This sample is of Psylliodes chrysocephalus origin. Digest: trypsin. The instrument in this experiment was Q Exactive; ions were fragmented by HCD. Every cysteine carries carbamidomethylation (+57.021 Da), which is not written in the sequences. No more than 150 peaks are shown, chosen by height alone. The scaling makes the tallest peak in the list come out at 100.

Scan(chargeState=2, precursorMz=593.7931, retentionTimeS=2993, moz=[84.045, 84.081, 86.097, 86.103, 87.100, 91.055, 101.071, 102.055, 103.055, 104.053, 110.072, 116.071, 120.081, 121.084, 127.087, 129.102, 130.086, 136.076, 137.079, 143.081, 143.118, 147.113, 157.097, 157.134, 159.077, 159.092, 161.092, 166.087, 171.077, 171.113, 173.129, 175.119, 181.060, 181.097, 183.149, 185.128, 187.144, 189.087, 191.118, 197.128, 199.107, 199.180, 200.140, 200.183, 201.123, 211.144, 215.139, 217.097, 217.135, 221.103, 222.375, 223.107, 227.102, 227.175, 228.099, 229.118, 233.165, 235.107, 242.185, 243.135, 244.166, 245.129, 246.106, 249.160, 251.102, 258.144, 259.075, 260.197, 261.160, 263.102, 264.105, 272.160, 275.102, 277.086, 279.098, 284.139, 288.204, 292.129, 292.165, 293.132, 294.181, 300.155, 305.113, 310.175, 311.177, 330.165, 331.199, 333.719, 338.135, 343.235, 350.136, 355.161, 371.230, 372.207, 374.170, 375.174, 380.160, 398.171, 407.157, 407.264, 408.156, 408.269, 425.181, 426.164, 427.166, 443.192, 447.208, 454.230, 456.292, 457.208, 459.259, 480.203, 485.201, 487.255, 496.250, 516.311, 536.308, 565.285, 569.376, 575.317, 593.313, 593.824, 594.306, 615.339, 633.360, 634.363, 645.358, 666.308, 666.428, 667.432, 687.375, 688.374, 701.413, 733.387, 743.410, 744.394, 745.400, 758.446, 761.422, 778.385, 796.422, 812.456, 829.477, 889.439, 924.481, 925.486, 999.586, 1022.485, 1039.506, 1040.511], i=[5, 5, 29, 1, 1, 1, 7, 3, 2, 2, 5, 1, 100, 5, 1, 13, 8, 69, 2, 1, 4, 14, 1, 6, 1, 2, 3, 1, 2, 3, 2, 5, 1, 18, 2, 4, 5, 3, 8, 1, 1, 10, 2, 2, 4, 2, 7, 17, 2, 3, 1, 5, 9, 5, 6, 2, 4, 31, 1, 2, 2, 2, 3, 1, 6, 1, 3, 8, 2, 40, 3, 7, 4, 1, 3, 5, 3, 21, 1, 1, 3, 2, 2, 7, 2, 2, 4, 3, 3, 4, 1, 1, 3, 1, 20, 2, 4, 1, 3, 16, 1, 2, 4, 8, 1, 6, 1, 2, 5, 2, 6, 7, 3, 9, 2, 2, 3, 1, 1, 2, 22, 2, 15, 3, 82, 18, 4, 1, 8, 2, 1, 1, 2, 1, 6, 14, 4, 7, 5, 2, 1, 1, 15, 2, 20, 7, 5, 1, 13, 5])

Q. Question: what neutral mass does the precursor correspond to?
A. The m/z less the proton mass (1.00728), all multiplied by 2, is 1185.572 Da.

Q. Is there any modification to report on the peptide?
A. No modification to report.

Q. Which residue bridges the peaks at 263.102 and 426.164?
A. The gap is 163.062, which matches tyrosine (Y), residue mass 163.063.

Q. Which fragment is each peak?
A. [(120.081, "imm(F)"), (633.360, "y5"), (136.076, "imm(Y)"), (263.102, "b2"), (235.107, "a2"), (86.097, "imm(L/I)"), (292.129, "int. YQ"), (374.170, "int. PEF"), (924.481, "y7"), (634.363, "y5 isotope"), (407.264, "y3"), (147.113, "y1"), (744.394, "y6-NH3"), (129.102, "y1-H2O"), (1039.506, "y8"), (227.102, "int. PE"), (487.255, "int. PEFL"), (426.164, "b3"), (130.086, "y1-NH3"), (260.197, "y2"), (925.486, "y7 isotope"), (101.071, "imm(Q)"), (743.410, "y6-H2O"), (251.102, "int. DY-CO"), (84.081, "imm(K-NH3)"), (121.084, "imm(F) isotope"), (1040.511, "y8 isotope"), (84.045, "imm(E-H2O)"), (761.422, "y6"), (233.165, "int. FL-CO"), (745.400, "y6-NH3 isotope"), (102.055, "imm(E)"), (536.308, "y4"), (279.098, "int. DY"), (407.157, "int. DYQ"), (264.105, "b2 isotope"), (137.079, "imm(Y) isotope"), (375.174, "int. PEF isotope"), (454.230, "y7-NH3 2+"), (408.269, "y3 isotope"), (261.160, "int. FL"), (293.132, "int. YQ isotope"), (199.107, "int. PE-CO"), (242.185, "y2-H2O"), (1022.485, "y8-NH3"), (427.166, "b3 isotope"), (87.100, "imm(L/I) isotope"), (372.207, "y6-H2O 2+"), (398.171, "a3"), (355.161, "int. QPE"), (408.156, "int. DYQ isotope")]

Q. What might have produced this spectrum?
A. FDYQPEFLK, probability 99%